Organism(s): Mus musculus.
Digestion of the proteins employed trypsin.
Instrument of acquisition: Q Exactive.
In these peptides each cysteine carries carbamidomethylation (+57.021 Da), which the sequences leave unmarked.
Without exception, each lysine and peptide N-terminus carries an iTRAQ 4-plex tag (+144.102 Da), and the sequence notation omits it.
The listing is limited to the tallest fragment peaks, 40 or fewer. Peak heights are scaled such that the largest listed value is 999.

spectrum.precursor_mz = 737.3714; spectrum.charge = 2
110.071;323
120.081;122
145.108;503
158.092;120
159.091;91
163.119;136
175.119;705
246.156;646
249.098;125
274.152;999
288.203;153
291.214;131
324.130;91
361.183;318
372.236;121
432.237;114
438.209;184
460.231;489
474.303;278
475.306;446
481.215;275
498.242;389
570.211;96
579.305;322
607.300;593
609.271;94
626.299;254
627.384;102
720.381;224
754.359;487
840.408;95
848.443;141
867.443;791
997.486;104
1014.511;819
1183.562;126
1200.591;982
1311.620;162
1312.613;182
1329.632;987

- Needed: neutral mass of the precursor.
  By the relation M = (m/z − 1.00728) × 2, M is 1472.728 Da.

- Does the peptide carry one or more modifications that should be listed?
  Modifications to report: none.

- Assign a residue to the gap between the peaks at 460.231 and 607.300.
  Gap of 147.069 observed, consistent with residue mass 147.068 for phenylalanine (F).

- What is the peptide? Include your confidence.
  EWFLQQHGER - 99%

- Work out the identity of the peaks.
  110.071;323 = immonium H
120.081;122 = immonium F
145.108;503 = intact tag
158.092;120 = y1-NH3
159.091;91 = immonium W
163.119;136 = ?
175.119;705 = y1
246.156;646 = a1
249.098;125 = ?
274.152;999 = b1
288.203;153 = ?
291.214;131 = ?
324.130;91 = int(HGE)
361.183;318 = y3
372.236;121 = ?
432.237;114 = a2
438.209;184 = ?
460.231;489 = b2
474.303;278 = ?
475.306;446 = ?
481.215;275 = y4-NH3
498.242;389 = y4
570.211;96 = ?
579.305;322 = a3
607.300;593 = b3
609.271;94 = y5-NH3
626.299;254 = y5
627.384;102 = ?
720.381;224 = b4
754.359;487 = y6
840.408;95 = ?
848.443;141 = b5
867.443;791 = y7
997.486;104 = y8-NH3
1014.511;819 = y8
1183.562;126 = y9-NH3
1200.591;982 = y9
1311.620;162 = ?
1312.613;182 = ?
1329.632;987 = ?